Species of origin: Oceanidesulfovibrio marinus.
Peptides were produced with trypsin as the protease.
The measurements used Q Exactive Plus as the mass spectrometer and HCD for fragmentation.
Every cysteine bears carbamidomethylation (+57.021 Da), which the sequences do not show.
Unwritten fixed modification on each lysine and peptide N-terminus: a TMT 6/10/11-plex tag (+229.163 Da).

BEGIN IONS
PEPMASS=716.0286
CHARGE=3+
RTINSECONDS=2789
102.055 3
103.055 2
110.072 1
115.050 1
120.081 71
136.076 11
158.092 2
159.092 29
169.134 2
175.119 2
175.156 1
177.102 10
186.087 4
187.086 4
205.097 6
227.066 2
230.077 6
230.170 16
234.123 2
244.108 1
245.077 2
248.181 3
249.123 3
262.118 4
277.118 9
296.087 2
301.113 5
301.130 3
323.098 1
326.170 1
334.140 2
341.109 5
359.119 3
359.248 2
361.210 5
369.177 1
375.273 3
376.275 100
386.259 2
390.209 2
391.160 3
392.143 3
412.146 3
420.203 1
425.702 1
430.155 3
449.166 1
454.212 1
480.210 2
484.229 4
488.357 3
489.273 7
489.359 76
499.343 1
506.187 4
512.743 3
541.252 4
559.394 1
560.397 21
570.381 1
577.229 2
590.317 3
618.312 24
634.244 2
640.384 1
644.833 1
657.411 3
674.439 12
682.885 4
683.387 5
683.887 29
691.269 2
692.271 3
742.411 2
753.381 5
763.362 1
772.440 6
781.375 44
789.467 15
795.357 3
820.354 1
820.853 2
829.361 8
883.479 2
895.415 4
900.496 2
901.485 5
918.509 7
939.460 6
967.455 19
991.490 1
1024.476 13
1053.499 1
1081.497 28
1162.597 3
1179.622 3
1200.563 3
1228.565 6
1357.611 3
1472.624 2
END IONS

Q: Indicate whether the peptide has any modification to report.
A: No, none to report.

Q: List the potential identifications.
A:
1. MQEYWGGFEDNAIK [99%]

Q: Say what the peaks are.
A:
376.275	y1+
489.359	y2+
560.397	y3+
674.439	y4+
789.467	y5+
918.509	y6+
1179.622	y9+
590.317	y9++
361.210	b1+
489.273	b2+
618.312	b3+
781.375	b4+
967.455	b5+
1024.476	b6+
1081.497	b7+
1228.565	b8+
1357.611	b9+
1472.624	b10+
359.248	y1-NH3+
657.411	y4-NH3+
772.440	y5-NH3+
900.496	y6-H2O+
901.485	y6-NH3+
1162.597	y9-NH3+
763.362	b4-H2O+
753.381	a4+
939.460	a5+
1053.499	a7+
1200.563	a8+
115.050	int GG
158.092	int NA-CO
177.102	int GF-CO
186.087	int NA
205.097	int GF
227.066	int ED-H2O
230.077	int DN
244.108	int WG
245.077	int ED
249.123	int FE-CO
262.118	int GGF
277.118	int FE
301.113	int DNA
301.130	int WGG
334.140	int GFE
341.109	int EDN-H2O
359.119	int EDN
391.160	int GGFE
392.143	int FED
430.155	int EDNA
449.166	int GFED
506.187	int FEDN
102.055	imm(E)
120.081	imm(F)
136.076	imm(Y)
159.092	imm(W)
230.170	tag ion

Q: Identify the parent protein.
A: BMP family ABC transporter substrate-binding protein (E8L03_18100, A0ABX6NJ83), residues 286 to 299; number of other genes with the same peptide: 1.

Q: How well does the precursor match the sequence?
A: The expected m/z is 716.0275, making the error +1.5 ppm.